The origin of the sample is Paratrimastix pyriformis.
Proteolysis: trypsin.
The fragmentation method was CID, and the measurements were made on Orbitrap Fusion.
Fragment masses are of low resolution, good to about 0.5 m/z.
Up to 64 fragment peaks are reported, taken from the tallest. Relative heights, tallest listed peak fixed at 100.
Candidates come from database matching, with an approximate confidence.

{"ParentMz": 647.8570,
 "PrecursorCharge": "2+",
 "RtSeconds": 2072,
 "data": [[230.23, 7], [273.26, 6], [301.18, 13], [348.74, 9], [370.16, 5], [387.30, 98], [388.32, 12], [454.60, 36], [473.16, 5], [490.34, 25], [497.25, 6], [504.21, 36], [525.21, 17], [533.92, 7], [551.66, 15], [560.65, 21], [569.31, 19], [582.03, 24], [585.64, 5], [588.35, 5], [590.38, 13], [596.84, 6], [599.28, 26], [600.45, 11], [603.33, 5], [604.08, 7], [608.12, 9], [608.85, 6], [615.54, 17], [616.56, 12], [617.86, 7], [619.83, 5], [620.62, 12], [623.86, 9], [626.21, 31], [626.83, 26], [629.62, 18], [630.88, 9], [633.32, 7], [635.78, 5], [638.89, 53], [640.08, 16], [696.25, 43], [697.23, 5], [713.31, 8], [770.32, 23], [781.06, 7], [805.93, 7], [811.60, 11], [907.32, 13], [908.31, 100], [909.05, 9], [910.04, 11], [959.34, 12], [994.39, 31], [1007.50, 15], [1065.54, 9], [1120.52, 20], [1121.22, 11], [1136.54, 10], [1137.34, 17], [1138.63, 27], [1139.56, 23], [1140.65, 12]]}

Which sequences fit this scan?
[TMT6plex]-ASHGNPDVIR
ID confidence: 99%

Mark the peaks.
908.31 [b7]; 387.30 [y3]; 638.89 [prec-H2O 2+]; 696.25 [b5]; 454.60 [b7 2+ or y8 2+]; 504.21 [b8 2+]; 994.39 [y9]; 599.28 [y5]; 770.32 [y7]; 1120.52 [b9]; 525.21 [b3]; 1007.50 [b8]; 907.32 [y8]; 301.18 [b1]; 388.32 [y3 M+1]; 600.45 [y5 M+1]; 713.31 [y6]; 273.26 [a1]; 497.25 [a3]; 697.23 [b5 M+1]